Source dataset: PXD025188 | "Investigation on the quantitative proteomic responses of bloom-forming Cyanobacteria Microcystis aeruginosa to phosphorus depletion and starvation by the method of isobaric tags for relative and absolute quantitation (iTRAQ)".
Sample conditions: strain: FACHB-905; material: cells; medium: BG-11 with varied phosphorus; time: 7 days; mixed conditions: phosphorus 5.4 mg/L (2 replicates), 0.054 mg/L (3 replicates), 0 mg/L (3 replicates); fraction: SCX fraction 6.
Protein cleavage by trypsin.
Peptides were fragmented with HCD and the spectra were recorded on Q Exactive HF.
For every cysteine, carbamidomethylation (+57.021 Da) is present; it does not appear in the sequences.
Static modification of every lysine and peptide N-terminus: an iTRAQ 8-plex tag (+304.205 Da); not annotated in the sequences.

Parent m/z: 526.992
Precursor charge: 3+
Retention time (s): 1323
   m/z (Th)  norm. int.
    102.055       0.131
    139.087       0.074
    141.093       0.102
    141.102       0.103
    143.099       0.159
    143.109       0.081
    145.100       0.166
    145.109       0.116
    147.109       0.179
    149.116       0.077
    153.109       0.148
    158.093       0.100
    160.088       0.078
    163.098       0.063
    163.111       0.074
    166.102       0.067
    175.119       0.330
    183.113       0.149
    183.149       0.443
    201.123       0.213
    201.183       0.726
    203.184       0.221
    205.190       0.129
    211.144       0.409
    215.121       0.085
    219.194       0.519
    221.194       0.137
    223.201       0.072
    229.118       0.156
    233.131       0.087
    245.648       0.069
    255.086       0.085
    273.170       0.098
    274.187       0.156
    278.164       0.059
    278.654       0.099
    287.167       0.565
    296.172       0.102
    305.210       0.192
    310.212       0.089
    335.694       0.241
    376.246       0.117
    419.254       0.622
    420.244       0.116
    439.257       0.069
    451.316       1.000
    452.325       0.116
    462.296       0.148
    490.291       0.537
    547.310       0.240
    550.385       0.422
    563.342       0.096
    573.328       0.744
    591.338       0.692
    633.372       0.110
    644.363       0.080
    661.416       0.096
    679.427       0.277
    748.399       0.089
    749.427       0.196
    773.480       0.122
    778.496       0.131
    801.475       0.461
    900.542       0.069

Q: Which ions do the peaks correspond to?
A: 102.055 (imm(E)), 305.210 (cleaved tag), 310.212 (internal PLV), 419.254 (b1), 451.316 (y1), 462.296 (a2), 490.291 (b2), 550.385 (y2), 563.342 (a3), 573.328 (b3-H2O), 591.338 (b3), 661.416 (y3-H2O), 679.427 (y3), 773.480 (a5), 778.496 (y4), 801.475 (b5), 900.542 (b6)

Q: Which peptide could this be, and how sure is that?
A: {"NATPLVEVK": "almost certain"}

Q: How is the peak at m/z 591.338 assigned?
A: That's b3 at m/z 591.338, in other words the first 3 residues (NAT), charge 1+.

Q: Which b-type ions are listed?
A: b1, b2, b3, b5 and b6.

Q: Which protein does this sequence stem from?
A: Small ribosomal subunit protein uS7 (rpsG, B0JSE2), residues 68 to 76.

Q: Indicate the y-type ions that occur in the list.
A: y1, y2, y3 and y4.